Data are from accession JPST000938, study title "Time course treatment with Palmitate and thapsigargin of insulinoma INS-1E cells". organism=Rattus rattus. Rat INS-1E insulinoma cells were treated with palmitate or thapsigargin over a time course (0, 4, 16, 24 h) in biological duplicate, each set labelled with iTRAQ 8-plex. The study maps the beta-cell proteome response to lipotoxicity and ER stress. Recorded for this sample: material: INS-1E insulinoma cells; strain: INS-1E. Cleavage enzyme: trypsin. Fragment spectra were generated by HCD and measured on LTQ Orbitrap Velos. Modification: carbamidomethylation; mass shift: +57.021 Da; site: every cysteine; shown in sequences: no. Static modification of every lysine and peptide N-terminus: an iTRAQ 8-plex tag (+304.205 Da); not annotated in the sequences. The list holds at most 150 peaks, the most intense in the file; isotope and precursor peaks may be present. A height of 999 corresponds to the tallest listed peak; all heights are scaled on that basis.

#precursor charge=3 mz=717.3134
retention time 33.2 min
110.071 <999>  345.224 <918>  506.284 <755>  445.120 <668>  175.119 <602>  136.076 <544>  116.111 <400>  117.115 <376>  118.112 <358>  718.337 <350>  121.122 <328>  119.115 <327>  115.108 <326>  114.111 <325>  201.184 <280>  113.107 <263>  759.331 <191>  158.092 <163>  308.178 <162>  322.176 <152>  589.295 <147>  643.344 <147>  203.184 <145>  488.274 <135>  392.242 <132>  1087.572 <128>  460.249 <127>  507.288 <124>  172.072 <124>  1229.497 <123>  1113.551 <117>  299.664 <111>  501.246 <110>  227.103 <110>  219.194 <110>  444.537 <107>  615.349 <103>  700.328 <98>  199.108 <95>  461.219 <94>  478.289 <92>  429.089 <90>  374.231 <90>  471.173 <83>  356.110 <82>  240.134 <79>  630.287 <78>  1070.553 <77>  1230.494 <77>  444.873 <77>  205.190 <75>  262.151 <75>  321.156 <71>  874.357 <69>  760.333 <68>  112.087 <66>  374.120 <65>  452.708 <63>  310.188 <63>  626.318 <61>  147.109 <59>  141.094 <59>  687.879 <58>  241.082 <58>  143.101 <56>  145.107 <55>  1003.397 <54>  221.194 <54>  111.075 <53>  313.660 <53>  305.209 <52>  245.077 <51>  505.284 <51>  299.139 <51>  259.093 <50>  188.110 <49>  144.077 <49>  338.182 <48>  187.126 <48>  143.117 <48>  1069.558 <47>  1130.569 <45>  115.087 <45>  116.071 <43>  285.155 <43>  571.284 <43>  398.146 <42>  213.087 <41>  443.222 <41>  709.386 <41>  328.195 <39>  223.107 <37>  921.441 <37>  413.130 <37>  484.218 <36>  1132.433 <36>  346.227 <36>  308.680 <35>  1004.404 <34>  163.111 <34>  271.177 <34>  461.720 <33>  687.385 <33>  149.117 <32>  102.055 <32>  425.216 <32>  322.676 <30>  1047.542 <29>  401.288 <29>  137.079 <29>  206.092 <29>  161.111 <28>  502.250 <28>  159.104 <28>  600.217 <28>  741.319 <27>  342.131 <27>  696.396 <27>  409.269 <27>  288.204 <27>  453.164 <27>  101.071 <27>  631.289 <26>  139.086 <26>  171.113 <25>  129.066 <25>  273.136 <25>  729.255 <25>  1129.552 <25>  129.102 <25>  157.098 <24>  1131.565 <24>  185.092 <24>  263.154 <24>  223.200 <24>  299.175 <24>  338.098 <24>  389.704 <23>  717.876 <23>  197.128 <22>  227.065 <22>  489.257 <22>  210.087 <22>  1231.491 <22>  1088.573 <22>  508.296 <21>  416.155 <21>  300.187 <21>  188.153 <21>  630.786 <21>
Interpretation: SNHYDPEEDEEYYR, probability 0.99
Mods: only the fixed ones
Molecular formula: C86[13C]7H128N23[15N]O35
Calculated mass: 2148.9179 Da
Precursor error: +0.2 ppm
Share of listed intensity explained: 59%
Bond coverage: 12 of 13
Protein match: Tight junction protein ZO-1 (Tjp1, A0A0G2K2P5)
Location: 1342-1355
Order not fixed by the main ion series: Y4-D5
What each peak is: imm. E at 102.055; imm. H at 110.071; imm. H isotope at 111.075; imm. R-NH3 at 112.087; reporter ion at 113.107; reporter ion at 114.111; reporter ion at 115.108; reporter ion at 116.111; reporter ion at 117.115; reporter ion at 118.112; reporter ion at 119.115; reporter ion at 121.122; imm. Y at 136.076; imm. Y isotope at 137.079; y_1-NH3 at 158.092; y_1 at 175.119; DP-CO internal at 185.092; PE-CO internal at 199.108; DP internal at 213.087; ED-H2O internal at 227.065; PE internal at 227.103; EE-H2O internal at 241.082; ED internal at 245.077; EE internal at 259.093; whole tag at 305.209; b_3-NH3 2+ at 313.660; y_2-NH3 at 321.156; b_3 2+ at 322.176; b_3 2+ isotope at 322.676; y_2 at 338.182; DPE internal at 342.131; EED-H2O internal at 356.110; EED internal at 374.120; b_1 at 392.242; HYD internal at 416.155; b_5-NH3 2+ at 452.708; b_5 2+ at 461.219; b_5 2+ isotope at 461.720; DPEE internal at 471.173; a_2 at 478.289; y_3-NH3 at 484.218; b_2-H2O at 488.274; b_2-NH3 at 489.257; y_3 at 501.246; y_3 isotope at 502.250; b_2 at 506.284; b_2 isotope at 507.288; b_2 2nd isotope at 508.296; PEEDE internal at 600.217; a_3 at 615.349; b_3-NH3 at 626.318; y_4 at 630.287; y_4 isotope at 631.289; b_3 at 643.344; PEEDEE internal at 729.255; y_5-H2O at 741.319; y_5 at 759.331; y_5 isotope at 760.333; y_6 at 874.357; b_5 at 921.441; y_7 at 1003.397; y_7 isotope at 1004.404; y_8 at 1132.433; y_9 at 1229.497; y_9 isotope at 1230.494; y_9 2nd isotope at 1231.491